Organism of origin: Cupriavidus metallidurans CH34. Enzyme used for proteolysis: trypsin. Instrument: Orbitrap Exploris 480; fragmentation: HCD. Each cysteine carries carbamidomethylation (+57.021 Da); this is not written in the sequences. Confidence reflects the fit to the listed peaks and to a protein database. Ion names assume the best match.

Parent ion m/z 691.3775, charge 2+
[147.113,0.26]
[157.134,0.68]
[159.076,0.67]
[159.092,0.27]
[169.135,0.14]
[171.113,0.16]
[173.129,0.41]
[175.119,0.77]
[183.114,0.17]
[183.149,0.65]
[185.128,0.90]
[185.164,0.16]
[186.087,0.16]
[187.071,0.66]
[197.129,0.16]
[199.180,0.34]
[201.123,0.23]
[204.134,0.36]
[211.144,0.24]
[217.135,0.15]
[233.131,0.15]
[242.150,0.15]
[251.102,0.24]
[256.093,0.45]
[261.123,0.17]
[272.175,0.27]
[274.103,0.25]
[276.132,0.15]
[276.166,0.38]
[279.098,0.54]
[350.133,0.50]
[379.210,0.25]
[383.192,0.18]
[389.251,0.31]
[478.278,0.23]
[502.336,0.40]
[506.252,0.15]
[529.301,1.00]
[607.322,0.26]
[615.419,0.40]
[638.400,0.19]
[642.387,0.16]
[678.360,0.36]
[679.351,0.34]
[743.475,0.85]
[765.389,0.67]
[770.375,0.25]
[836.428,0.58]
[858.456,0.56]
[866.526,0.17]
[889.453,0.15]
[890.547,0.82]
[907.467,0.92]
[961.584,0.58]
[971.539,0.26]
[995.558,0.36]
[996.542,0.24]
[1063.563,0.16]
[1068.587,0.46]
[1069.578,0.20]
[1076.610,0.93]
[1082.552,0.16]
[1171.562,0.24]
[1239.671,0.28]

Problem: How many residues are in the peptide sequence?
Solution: Number of residues: 12.

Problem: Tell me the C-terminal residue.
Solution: Arginine, i.e. R.

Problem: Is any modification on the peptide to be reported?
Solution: Nope.

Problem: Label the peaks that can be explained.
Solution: y9 = 1076.610 | y6 = 743.475 | y7 = 890.547 | y1 = 175.119 | y8 = 961.584 | internal AYD = 350.133 | y5 = 615.419 | y4 = 502.336 | y2 = 276.166 | y3 = 389.251 | y10 = 1239.671

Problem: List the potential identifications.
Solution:
* AAYDAFQILITR 0.99

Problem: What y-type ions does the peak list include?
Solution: y1, y2, y3, y4, y5, y6, y7, y8, y9 and y10.